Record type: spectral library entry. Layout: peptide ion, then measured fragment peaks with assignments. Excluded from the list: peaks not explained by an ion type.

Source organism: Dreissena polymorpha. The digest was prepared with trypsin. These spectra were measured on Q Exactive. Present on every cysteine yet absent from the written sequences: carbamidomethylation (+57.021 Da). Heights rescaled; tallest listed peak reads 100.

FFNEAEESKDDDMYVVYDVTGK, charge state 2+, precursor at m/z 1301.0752
```text
204.134: 36 <y2>
244.093: 19 <int(NE)>
267.149: 21 <a2>
279.097: 7 <int(YD)>
295.143: 16 <b2>
305.182: 100 <y3>
315.129: 10 <int(NEA)>
378.167: 21 <int(VYD)>
404.251: 43 <y4>
409.186: 10 <b3>
444.174: 8 <int(NEAE)>
462.198: 7 <int(FNEA)>
477.234: 7 <int(VVYD)>
519.275: 50 <y5>
538.231: 8 <b4>
682.341: 69 <y6>
781.406: 56 <y7>
867.353: 7 <b7>
880.472: 25 <y8>
954.391: 8 <b8>
1043.539: 17 <y9>
1174.581: 9 <y10>
1197.499: 7 <b10>
1312.534: 10 <b11>
1427.565: 9 <b12>
1519.657: 19 <y13>
1558.603: 16 <b13>
1721.652: 17 <b14>
1734.793: 20 <y15>
```
Match confidence: almost certain

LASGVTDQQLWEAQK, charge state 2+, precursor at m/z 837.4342
```text
129.102: 100 <y1-H2O>
130.086: 24 <y1-NH3>
147.113: 30 <y1>
157.133: 30 <a2>
159.076: 26 <int(AS)>
185.128: 28 <b2>
201.123: 24 <int(VT)>
244.129: 25 <int(SGV)>
258.145: 22 <y2-NH3>
311.172: 10 <b4-H2O>
346.208: 30 <y3>
475.251: 42 <y4>
661.327: 54 <y5>
774.411: 35 <y6>
1013.502: 11 <y8-NH3>
1030.529: 12 <y8>
1145.561: 23 <y9>
1246.605: 73 <y10>
```
Match confidence: highly likely